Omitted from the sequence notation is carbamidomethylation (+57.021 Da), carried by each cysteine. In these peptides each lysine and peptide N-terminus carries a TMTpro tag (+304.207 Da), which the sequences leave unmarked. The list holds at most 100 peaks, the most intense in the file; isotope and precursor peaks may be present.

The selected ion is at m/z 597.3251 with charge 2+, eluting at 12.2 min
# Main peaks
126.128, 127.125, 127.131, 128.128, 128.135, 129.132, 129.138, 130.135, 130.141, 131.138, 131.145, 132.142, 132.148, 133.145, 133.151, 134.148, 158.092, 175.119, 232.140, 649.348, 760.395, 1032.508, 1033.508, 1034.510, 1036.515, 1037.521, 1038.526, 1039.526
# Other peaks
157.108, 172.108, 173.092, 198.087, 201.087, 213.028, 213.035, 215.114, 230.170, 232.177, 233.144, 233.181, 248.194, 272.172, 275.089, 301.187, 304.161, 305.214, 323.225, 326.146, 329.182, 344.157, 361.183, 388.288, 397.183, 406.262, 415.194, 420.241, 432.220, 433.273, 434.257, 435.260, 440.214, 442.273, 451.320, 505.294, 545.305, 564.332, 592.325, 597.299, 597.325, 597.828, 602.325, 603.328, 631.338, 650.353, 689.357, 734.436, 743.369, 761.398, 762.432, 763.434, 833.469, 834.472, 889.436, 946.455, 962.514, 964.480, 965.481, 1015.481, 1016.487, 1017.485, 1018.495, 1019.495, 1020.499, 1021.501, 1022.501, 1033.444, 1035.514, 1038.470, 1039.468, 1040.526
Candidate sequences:
- EASGLAEGR - high, 99%
Modifications: only the fixed ones
Calculated mass: 1192.6373 Da
Mass error: -1.3 ppm
Cleavages seen: 8 of 8
Protein: BCL11 transcription factor A (Bcl11a, A0A8I6ATN1)
Location: 250-258
Protein's organism: Rattus norvegicus
Neutral mass: 1192.636 Da
Stretches of unproven order: none
Matched peaks: 175.119 [y_1 +R], 232.140 [y_2 +G], 361.183 [y_3 +E], 432.220 [y_4 +A], 545.305 [y_5 +L], 602.325 [y_6 +G], 689.357 [y_7 +S], 760.395 [y_8 +A], 434.257 [b_1 +E], 505.294 [b_2 +A], 592.325 [b_3 +S], 649.348 [b_4 +G], 762.432 [b_5 +L], 833.469 [b_6 +A], 962.514 [b_7 +E], 157.108 [y_1-H2O], 158.092 [y_1-NH3], 215.114 [y_2-NH3], 344.157 [y_3-NH3], 415.194 [y_4-NH3], 743.369 [y_8-NH3], 631.338 [b_4-H2O], 406.262 [a_1], 564.332 [a_3], 734.436 [a_5], 597.325 [parent 2+], 173.092 [AE-CO internal], 201.087 [AE internal], 329.182 [ASGL internal], 305.214 [tag ion], 126.128 [tag reporter], 127.125 [tag reporter], 127.131 [tag reporter], 128.128 [tag reporter], 128.135 [tag reporter], 129.132 [tag reporter], 129.138 [tag reporter], 130.135 [tag reporter], 130.141 [tag reporter], 131.138 [tag reporter], 131.145 [tag reporter], 132.142 [tag reporter], 132.148 [tag reporter], 133.145 [tag reporter], 133.151 [tag reporter], 134.148 [tag reporter], 233.144 [y_2 iso1], 435.260 [b_1 iso1], 597.828 [parent 2+ iso1], 603.328 [y_6 iso1], 650.353 [b_4 iso1], 761.398 [y_8 iso1], 763.434 [b_5 iso1], 834.472 [b_6 iso1]

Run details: The sample derives from Rattus norvegicus. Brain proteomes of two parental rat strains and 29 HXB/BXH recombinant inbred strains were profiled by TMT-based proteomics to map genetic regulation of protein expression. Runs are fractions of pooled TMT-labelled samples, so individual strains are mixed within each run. Sample details: material: whole brain. Protein digestion was performed with trypsin. Instrument used: Orbitrap Fusion. Fragmentation used: HCD.